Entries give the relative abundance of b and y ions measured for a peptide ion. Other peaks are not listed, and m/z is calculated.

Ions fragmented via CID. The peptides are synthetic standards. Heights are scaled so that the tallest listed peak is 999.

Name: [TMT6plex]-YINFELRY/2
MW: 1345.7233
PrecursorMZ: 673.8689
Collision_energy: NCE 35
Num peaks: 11
393.234 143 b1
451.266 731 y3
506.318 107 b2
583.332 285 b7 2+
620.361 161 b3
727.377 36 y5
767.429 161 b4
841.420 107 y6
896.472 999 b5
954.504 178 y7
1009.556 143 b6

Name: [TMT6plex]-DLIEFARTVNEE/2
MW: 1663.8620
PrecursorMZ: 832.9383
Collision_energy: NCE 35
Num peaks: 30
277.103 10 y2
345.197 619 b1
374.185 20 y6 2+
391.146 30 y3
409.704 10 y7 2+
458.281 420 b2
490.214 20 y4
537.811 210 b7 2+
547.759 40 y9 2+
571.365 549 b3
588.335 110 b8 2+
591.262 20 y5
604.301 50 y10 2+
637.869 120 b9 2+
660.843 30 y11 2+
694.890 599 b10 2+
700.408 759 b4
747.363 150 y6
759.412 999 b11 2+
818.400 170 y7
847.476 270 b5
918.513 250 b6
965.469 639 y8
1074.615 50 b7
1094.511 559 y9
1175.662 30 b8
1207.595 390 y10
1274.731 60 b9
1320.679 500 y11
1388.774 30 b10

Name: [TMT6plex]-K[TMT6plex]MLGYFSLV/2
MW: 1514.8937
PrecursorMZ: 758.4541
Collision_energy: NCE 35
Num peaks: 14
231.170 10 y2
444.791 60 b4 2+
526.322 240 b5 2+
587.428 40 b1
599.857 430 b6 2+
628.334 40 y5
643.373 999 b7 2+
699.915 619 b8 2+
718.469 40 b2
831.553 60 b3
888.574 30 b4
1051.637 40 b5
1198.706 30 b6
1285.738 30 b7

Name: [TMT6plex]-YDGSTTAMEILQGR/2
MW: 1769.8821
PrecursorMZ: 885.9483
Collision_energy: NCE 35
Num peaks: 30
360.199 30 y3
393.234 130 b1
459.247 20 y8 2+
473.283 150 y4
508.260 759 b2
509.771 120 y9 2+
560.295 30 y10 2+
565.282 100 b3
586.367 350 y5
603.811 10 y11 2+
632.322 20 y12 2+
652.314 90 b4
689.835 20 y13 2+
715.410 100 y6
753.362 100 b5
846.450 150 y7
854.409 589 b6
917.487 120 y8
925.446 240 b7
1018.535 100 y9
1056.487 180 b8
1119.583 100 y10
1185.530 440 b9
1206.615 90 y11
1263.636 999 y12
1298.614 270 b10
1378.663 260 y13
1411.698 100 b11
1539.756 40 b12
1596.778 110 b13

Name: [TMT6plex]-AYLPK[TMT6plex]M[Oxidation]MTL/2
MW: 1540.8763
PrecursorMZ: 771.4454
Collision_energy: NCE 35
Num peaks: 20
301.207 300 b1
364.190 60 y3
434.745 10 y5 2+
464.271 559 b2
483.272 30 y6 2+
511.225 40 y4
516.336 330 b5 2+
539.814 20 y7 2+
577.355 999 b3
589.854 220 b6 2+
621.345 40 y8 2+
655.374 270 b7 2+
674.407 549 b4
705.898 919 b8 2+
868.483 20 y5
965.536 999 y6
1031.665 20 b5
1078.620 260 y7
1178.701 80 b6
1241.683 230 y8

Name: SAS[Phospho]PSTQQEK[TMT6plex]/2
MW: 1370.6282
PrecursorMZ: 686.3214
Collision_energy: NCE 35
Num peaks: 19
326.075 30 b3
376.276 170 y1
423.128 10 b4
431.745 30 y5 2+
475.261 30 y6 2+
505.318 230 y2
510.160 10 b5
523.788 999 y7 2+
607.287 290 y8 2+
611.207 70 b6
633.377 310 y3
642.805 759 y9 2+
739.266 20 b7
761.435 200 y4
862.483 110 y5
867.324 30 b8
949.515 20 y6
996.367 20 b9
1046.568 130 y7